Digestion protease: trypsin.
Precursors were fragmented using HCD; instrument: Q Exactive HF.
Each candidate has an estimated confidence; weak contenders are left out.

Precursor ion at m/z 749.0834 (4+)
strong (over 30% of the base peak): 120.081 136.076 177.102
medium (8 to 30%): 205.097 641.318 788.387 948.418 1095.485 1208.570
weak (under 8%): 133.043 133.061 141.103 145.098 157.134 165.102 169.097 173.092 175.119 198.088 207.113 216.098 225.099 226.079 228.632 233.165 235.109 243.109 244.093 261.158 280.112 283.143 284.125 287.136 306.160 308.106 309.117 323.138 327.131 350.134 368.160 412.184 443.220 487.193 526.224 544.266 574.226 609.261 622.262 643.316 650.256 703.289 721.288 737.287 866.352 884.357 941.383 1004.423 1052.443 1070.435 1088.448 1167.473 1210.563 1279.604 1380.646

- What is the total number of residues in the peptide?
  A total of 25 residues.

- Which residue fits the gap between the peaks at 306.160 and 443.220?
  Measured gap 137.060 versus residue mass 137.059: a match to histidine (H).

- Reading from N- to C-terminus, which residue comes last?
  Arginine, R.

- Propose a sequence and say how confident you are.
  * GFYADYHSFPADQNTALFC[+57.0215]FPTHMR, almost certain, 99%

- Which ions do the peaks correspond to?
  175.119 = y1 | 306.160 = y2 | 443.220 = y3 | 544.266 = y4 | 641.318 = y5 | 788.387 = y6 | 948.418 = y7 | 1095.485 = y8 | 1208.570 = y9 | 1279.604 = y10 | 1380.646 = y11 | 205.097 = b2 | 368.160 = b3 | 941.383 = b8 | 1088.448 = b9 | 1070.435 = b9-18 | 177.102 = a2 | 141.103 = int. PA-28 | 145.098 = int. TA-28 | 169.097 = int. PA | 173.092 = int. TA | 198.088 = int. NT-18 | 207.113 = int. YA-28 | 216.098 = int. NT | 225.099 = int. HS | 233.165 = int. LF-28 | 235.109 = int. YA | 243.109 = int. QN | 244.093 = int. DQ | 261.158 = int. LF | 280.112 = int. FC[+57.0215]-28 | 284.125 = int. PAD | 287.136 = int. NTA | 308.106 = int. FC[+57.0215] | 350.134 = int. YAD | 412.184 = int. PADQ | 487.193 = int. ADYH | 526.224 = int. PADQN | 120.081 = Imm-F | 133.043 = Imm-C(cam) | 136.076 = Imm-Y

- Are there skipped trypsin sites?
  None present.